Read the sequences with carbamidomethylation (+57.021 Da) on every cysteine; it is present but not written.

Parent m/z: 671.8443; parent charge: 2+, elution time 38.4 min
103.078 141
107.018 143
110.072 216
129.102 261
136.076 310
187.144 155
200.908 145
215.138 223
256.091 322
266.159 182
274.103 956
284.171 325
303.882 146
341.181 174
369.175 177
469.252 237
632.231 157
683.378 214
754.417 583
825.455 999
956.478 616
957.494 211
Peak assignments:
  825.46 y8
  274.10 b3
  754.42 y7
  284.17 y2
  256.09 b3-H2O
  129.10 y1-H2O
  469.25 y4
  215.14 TL internal
  110.07 imm. H
  683.38 y6
  266.16 y2-H2O
  369.18 b4-H2O
  187.14 TL-CO internal
Possible sequences:
- GDTLMAATLGQHK - 99%
Modifications: none | Molecular formula: C56H95N17O19S | Error: +2.2 ppm | Protein match: N-acetylgalactosamine-6-sulfatase (GALNS, P34059) | Species: Homo sapiens | Precursor neutral mass: 1341.674 Da | Stretches of unproven order: G1-T3, L4-M5, T8-L9, G10-Q11, H12-K13

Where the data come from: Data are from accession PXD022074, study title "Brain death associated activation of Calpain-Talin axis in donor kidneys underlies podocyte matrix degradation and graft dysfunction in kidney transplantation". Sample species: Homo sapiens. Experimental condition: run type: fraction series; material: kidney cortex biopsy, pooled; fraction: gel slice 21. Digestion: trypsin. Recorded on Q Exactive HF.